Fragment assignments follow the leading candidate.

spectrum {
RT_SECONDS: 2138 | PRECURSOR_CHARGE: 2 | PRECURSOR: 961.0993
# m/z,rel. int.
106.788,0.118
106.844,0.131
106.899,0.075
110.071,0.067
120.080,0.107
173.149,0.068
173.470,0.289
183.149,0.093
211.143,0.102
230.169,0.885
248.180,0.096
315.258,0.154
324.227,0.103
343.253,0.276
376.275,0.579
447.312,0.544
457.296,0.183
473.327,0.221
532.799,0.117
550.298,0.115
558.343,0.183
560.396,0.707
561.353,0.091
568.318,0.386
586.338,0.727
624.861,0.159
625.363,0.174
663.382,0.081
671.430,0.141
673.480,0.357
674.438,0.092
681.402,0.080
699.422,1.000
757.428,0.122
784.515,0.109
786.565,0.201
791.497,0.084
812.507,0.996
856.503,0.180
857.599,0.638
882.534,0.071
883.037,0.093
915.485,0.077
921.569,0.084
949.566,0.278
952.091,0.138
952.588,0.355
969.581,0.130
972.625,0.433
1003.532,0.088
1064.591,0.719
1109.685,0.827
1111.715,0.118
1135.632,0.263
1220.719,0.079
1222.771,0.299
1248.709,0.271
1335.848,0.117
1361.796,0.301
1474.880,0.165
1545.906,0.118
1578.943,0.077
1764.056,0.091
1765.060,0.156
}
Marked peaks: y_1 (376.28), y_2 (447.31), y_3 (560.40), y_4 (673.48), y_5 (786.57), y_6 (857.60), y_7 (972.63), y_8 (1109.69), y_9 (1222.77), y_10 (1335.85), y_12 (1578.94), b_1 (343.25), b_2 (457.30), b_3 (586.34), b_4 (699.42), b_5 (812.51), b_6 (949.57), b_7 (1064.59), b_7²⁺ (532.80), b_8 (1135.63), b_8²⁺ (568.32), b_9 (1248.71), b_9²⁺ (624.86), b_10 (1361.80), b_10²⁺ (681.40), b_11 (1474.88), b_12 (1545.91), a_1 (315.26), a_3 (558.34), a_4 (671.43), a_5 (784.52), a_6 (921.57), a_9 (1220.72), parent-H2O²⁺ (952.09), parent-NH3²⁺ (952.59), immonium H (110.07), tag ion (230.17), b_9²⁺ isotope (625.36)
Plausible peptides: {"[+229.1629]-LNELIHDALILAK[+229.1629]": 0.99}
Modifications: a TMT 6/10/11-plex tag on the N-terminus and a TMT 6/10/11-plex tag on K13
Theoretical neutral mass: 1920.1814 Da
Precursor error: +1.4 ppm
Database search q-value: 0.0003
Source protein: Glycylpeptide N-tetradecanoyltransferase (CTHT_0018070, G0S2Q3)
Position in protein: 500-512
Protein's organism: Chaetomium thermophilum
Observed mass: 1920.184 Da

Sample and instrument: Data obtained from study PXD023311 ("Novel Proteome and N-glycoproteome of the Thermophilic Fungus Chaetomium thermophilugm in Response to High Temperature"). Sampled organism(s): Thermochaetoides thermophila. Sample conditions: strain: CGMCC 3.17990; material: mycelium; medium: CCM medium; time: 3 days growth; temperature: 30, 50 and 55 °C mixed in one TMT set; fraction: 17. Digestion protease: trypsin. Measured on Q Exactive Plus (HCD).